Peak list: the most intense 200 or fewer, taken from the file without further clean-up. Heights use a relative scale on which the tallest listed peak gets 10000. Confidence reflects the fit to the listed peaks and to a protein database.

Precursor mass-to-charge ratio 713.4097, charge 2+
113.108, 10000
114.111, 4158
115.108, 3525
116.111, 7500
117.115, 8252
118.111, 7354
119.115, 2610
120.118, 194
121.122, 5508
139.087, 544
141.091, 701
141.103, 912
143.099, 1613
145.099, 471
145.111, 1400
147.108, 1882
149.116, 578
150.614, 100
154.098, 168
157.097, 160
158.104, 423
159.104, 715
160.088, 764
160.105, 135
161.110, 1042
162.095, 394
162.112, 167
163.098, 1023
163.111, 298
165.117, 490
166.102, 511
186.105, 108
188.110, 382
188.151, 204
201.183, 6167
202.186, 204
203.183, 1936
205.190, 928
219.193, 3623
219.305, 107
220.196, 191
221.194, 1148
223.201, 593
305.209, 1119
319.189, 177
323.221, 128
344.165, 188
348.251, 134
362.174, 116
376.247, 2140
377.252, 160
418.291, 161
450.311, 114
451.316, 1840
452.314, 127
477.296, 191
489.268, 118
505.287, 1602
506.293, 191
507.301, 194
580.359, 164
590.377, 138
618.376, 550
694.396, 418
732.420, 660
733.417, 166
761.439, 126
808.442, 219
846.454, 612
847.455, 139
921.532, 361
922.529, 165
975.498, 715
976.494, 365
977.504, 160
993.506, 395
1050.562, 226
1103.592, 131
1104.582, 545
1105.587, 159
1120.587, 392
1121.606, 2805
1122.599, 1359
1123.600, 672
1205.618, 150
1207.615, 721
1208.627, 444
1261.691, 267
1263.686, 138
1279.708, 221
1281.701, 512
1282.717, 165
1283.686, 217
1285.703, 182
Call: [iTRAQ8plex]-AELNNEK[iTRAQ8plex] [0.99]
Modified residues: an iTRAQ 8-plex tag on the N-terminus and an iTRAQ 8-plex tag on K7
Formula: C47[13C]14H104N16[15N]2O20
Monoisotopic mass: 1424.8085 Da
Precursor mass error: -2.5 ppm
Bond coverage: 6 of 6
Measured neutral mass: 1424.805 Da
Residues whose order the peaks leave open: none
What each peak is: y1 = 451.316 | y2 = 580.359 | y3 = 694.396 | y4 = 808.442 | y5 = 921.532 | y6 = 1050.562 | b1 = 376.247 | b2 = 505.287 | b3 = 618.376 | b4 = 732.420 | b5 = 846.454 | b6 = 975.498 | a1 = 348.251 | a2 = 477.296 | a3 = 590.377 | tag ion = 305.209 | reporter = 113.108 | reporter = 114.111 | reporter = 115.108 | reporter = 116.111 | reporter = 117.115 | reporter = 118.111 | reporter = 119.115 | reporter = 120.118 | reporter = 121.122 | b1 M+1 = 377.252 | b2 M+1 = 506.293 | b4 M+1 = 733.417 | b5 M+1 = 847.455 | y5 M+1 = 922.529 | b6 M+1 = 976.494 | b6 M+2 = 977.504

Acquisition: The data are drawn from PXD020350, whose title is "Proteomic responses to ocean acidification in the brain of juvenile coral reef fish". Sample source (organism): Acanthochromis polyacanthus. Digestion protease: trypsin. Instrument of acquisition: Q Exactive HF.